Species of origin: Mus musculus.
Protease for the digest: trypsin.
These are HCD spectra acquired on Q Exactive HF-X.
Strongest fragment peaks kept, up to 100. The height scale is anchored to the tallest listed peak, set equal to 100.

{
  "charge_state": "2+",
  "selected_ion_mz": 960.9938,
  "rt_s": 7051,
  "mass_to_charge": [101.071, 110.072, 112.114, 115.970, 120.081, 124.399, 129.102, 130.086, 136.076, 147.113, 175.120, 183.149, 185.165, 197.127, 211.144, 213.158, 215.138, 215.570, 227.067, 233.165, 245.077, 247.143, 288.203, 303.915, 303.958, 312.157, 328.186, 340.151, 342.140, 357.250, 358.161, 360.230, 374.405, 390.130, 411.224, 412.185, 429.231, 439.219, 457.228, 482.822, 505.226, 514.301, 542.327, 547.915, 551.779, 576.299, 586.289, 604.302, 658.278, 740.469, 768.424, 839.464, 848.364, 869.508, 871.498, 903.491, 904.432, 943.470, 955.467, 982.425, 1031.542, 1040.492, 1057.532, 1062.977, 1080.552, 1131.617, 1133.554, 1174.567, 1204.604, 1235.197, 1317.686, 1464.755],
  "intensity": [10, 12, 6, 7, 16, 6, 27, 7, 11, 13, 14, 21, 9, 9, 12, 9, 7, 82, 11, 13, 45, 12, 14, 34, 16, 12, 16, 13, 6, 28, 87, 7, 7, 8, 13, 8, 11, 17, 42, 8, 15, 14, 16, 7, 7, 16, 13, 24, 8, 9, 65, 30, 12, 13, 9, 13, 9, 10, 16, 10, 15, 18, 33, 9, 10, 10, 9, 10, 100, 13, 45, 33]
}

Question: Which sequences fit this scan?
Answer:
1) EDLVFIFW(+31.99)APENAPLK [90%]

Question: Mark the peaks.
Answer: 1204.604 -> y10, 358.161 -> b3, 768.424 -> y7, 1317.686 -> y11, 245.077 -> b2, 457.228 -> b4, 1057.532 -> y9, 1464.755 -> y12, 839.464 -> y8, 357.250 -> y3, 129.102 -> y1-18, 604.302 -> b5, 183.149 -> internal-PL-28, 439.219 -> b4-18, 542.327 -> y5, 328.186 -> internal-DLV, 576.299 -> a5, 120.081 -> immonium F, 147.113 -> y1, 340.151 -> b3-18, 586.289 -> b5-18, 211.144 -> internal-PL, 247.143 -> internal-VF, 429.231 -> a4, 227.067 -> b2-18, 185.165 -> internal-LV-28, 213.158 -> internal-LV, 412.185 -> internal-APEN, 130.086 -> y1-17, 360.230 -> internal-LVF